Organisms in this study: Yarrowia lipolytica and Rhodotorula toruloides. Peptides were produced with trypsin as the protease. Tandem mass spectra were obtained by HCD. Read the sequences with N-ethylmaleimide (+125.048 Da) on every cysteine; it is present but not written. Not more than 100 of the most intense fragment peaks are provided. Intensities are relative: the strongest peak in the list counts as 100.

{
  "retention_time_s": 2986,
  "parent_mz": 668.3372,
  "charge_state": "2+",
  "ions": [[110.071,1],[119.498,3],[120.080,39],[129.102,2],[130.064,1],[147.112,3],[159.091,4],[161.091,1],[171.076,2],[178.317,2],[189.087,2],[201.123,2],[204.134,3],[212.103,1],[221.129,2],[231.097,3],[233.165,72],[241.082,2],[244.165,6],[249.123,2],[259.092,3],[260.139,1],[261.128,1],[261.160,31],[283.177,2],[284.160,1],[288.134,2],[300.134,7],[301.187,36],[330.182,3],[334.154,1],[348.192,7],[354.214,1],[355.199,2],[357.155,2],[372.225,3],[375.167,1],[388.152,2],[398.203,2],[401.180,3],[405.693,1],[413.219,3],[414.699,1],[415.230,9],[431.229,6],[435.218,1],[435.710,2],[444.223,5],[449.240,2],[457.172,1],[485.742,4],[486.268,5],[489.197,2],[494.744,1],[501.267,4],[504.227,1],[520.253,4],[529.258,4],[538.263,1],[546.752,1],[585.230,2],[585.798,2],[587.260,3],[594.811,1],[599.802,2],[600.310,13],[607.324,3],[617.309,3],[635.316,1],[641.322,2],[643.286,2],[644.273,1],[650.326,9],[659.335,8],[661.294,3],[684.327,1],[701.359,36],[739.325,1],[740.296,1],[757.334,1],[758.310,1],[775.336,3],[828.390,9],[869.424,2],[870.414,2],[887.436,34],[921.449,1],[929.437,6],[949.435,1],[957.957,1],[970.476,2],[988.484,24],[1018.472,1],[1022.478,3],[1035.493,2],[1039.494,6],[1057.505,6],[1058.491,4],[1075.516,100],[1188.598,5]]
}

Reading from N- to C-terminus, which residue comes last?
Lysine, written K.

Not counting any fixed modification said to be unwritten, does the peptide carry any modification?
No modification to report.

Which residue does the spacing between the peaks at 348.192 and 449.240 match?
The gap comes to 101.048. The residue that fits is threonine (T), residue mass 101.048.

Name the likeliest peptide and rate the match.
1. FLSTWTNANPGK: 0.99

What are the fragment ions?
120.080 (immonium F) | 129.102 (y1-H2O) | 147.112 (y1) | 159.091 (immonium W) | 161.091 (int(ST-CO)) | 171.076 (int(ST-H2O)) | 189.087 (int(ST)) | 201.123 (int(LS)) | 204.134 (y2) | 212.103 (int(NP)) | 233.165 (a2) | 260.139 (int(TW-CO)) | 261.160 (b2) | 283.177 (y3-H2O) | 284.160 (y3-NH3) | 288.134 (int(TW)) | 301.187 (y3) | 330.182 (b3-H2O) | 348.192 (b3) | 357.155 (int(STW-H2O)) | 375.167 (int(STW)) | 398.203 (y4-NH3) | 401.180 (int(TNAN)) | 415.230 (y4) | 431.229 (b4-H2O) | 435.218 (y8-H2O++) | 435.710 (y8-NH3++) | 444.223 (y8++) | 449.240 (b4) | 485.742 (y9-H2O++) | 486.268 (y5) | 494.744 (y9++) | 529.258 (y10-H2O++) | 538.263 (y10++) | 585.798 (y11-H2O++) | 600.310 (y6) | 607.324 (a5) | 617.309 (b5-H2O) | 635.316 (b5) | 659.335 (prec-H2O++) | 684.327 (y7-NH3) | 701.359 (y7) | 869.424 (y8-H2O) | 870.414 (y8-NH3) | 887.436 (y8) | 921.449 (b8) | 970.476 (y9-H2O) | 988.484 (y9) | 1018.472 (b9-NH3) | 1035.493 (b9) | 1057.505 (y10-H2O) | 1058.491 (y10-NH3) | 1075.516 (y10) | 1188.598 (y11)

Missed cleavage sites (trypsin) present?
No missed sites.

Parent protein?
Transcription elongation factor Spt6 (Rt10032_c04g1763, A0A511KCR8, Rhodotorula toruloides), residues 1396 to 1407; the same sequence is also encoded elsewhere (other genes: 3).